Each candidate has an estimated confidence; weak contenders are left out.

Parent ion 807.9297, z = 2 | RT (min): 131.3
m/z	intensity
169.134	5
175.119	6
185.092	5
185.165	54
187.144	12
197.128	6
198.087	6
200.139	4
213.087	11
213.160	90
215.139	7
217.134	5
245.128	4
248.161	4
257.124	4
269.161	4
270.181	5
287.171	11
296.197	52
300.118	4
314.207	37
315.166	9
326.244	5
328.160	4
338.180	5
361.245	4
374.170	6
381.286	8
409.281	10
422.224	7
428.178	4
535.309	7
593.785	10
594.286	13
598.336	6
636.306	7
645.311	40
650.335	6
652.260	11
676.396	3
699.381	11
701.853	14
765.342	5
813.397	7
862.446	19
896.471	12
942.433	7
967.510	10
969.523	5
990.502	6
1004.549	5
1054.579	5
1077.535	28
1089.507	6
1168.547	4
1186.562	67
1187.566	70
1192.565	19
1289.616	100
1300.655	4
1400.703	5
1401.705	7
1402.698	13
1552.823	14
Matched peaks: y1 +R = 175.119, y2 +Y = 338.180, y4 +FL = 598.336, y5 +T = 699.381, y6 +Y = 862.446, y7 +Q = 990.502, y8 +S = 1077.535, y9 +D = 1192.565, y10 +P = 1289.616, y10++ = 645.311, y11 +L = 1402.698, y11++ = 701.853, b2 +VL = 213.160, b3 +L = 326.244, y10-H2O++ = 636.306, a2 = 185.165, int. PD-CO = 185.092, int. PD = 213.087, int. PDS = 300.118, int. PDSQ = 428.178
Assignment: VLLPDSQYTFLYR
Confidence: 0.99
Formula: C77H115N17O21
Calculated mass: 1613.8453 Da
Precursor mass error: -0.3 ppm
Matched intensity: 47%
Bonds covered: 10 of 12
Protein match: Uncharacterized protein (aq_1562, O67510)
Protein positions: 331-343
Species: Aquifex aeolicus
Precursor neutral mass: 1613.845 Da
Another precursor seems to contribute: GTGVVAGGAAKPVFELAGYTDVLTK, 3+, precursor 807.77. Ions: y2 = 248.161, b4 = 315.166, y3 = 361.245, y8 = 896.471, y9 = 967.510, y14 = 1552.823

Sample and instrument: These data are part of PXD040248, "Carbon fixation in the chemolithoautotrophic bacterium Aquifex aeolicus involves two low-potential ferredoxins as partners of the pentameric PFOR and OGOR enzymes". Source species: Aquifex aeolicus. Conditions of this sample: strain: VF5; material: cells; medium: SME mineral medium with thiosulfate under H2/CO2; time: late exponential phase; extract: total protein extract (5% SDS), S-Trap digestion. For digestion, trypsin was used. The peptide ions were fragmented by HCD; the mass spectrometer was Q Exactive.